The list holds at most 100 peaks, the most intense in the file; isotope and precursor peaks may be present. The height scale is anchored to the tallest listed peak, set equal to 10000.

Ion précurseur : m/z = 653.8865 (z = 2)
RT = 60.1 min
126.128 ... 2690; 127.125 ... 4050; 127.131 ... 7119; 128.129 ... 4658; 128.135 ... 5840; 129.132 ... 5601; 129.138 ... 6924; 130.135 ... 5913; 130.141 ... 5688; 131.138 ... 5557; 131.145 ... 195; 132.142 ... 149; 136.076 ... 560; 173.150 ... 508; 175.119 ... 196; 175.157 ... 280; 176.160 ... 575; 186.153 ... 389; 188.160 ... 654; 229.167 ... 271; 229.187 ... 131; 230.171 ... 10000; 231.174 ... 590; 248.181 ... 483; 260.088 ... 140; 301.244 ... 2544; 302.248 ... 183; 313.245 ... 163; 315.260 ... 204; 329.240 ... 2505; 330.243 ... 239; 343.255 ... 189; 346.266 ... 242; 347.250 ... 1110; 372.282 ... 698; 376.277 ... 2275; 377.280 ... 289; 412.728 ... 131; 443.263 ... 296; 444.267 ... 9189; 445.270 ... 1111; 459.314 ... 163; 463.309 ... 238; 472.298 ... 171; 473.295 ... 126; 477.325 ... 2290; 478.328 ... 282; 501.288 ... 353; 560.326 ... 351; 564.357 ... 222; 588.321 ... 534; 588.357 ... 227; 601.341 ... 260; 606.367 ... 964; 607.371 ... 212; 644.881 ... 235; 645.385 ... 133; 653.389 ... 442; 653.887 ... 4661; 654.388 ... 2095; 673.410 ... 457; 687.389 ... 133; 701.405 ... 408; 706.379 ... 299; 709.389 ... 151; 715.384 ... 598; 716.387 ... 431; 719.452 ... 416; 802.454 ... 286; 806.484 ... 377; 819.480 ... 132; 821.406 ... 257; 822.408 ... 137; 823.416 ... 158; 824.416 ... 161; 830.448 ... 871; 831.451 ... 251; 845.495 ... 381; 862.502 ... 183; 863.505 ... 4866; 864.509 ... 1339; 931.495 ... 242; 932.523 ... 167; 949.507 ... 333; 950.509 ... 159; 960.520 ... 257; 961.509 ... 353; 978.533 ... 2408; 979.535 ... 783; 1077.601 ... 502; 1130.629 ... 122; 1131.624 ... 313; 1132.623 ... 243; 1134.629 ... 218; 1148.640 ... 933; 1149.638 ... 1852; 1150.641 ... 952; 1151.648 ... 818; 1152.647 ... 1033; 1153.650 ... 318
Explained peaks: 376.277 (y1 +K(tmt)), 463.309 (y2 +S), 564.357 (y3 +T), 863.505 (y6 +DAL), 978.533 (y7 +D), 329.240 (b1 +(tmt)-V), 444.267 (b2 +D), 931.495 (b7), 845.495 (y6-H2O), 960.520 (y7-H2O), 961.509 (y7-NH3), 301.244 (a1), 644.881 (prec-H2O^2+), 653.887 (prec^2+), 230.171 (whole tag), 126.128 (reporter ion), 127.125 (reporter ion), 127.131 (reporter ion), 128.129 (reporter ion), 128.135 (reporter ion), 129.132 (reporter ion), 129.138 (reporter ion), 130.135 (reporter ion), 130.141 (reporter ion), 131.138 (reporter ion), 131.145 (reporter ion), 132.142 (reporter ion iso1), 231.174 (whole tag iso1), 302.248 (a1 iso1), 330.243 (b1 iso1), 377.280 (y1 iso1), 445.270 (b2 iso1), 645.385 (prec-H2O^2+ iso1), 654.388 (prec^2+ iso1), 864.509 (y6 iso1), 979.535 (y7 iso1)
Candidate peptides: {"(tmt)-VDDALTSK(tmt)": "90%"}
Mods: a TMT 6/10/11-plex tag on the N-terminus and a TMT 6/10/11-plex tag on K8 | Elemental formula: C51[13C]8H101N11[15N]2O19 | Mass error: +3.0 ppm | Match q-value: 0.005 | Protein match: Adenosine deaminase domain-containing protein 1 (Adad1, Q5SUE7) | Position in protein: 477-484 | Species: Mus musculus

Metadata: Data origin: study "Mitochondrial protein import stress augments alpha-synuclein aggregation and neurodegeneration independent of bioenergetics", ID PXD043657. The biological material was derived from Mus musculus. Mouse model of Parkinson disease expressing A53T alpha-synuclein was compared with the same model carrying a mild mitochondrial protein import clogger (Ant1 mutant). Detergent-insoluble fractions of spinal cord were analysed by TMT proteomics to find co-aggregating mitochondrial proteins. The sample: material: spinal cord, Triton X-100 insoluble fraction; extract: 0.5% Triton X-100 insoluble fraction. Proteins were subjected to digestion with trypsin. Measured on Orbitrap Fusion Lumos.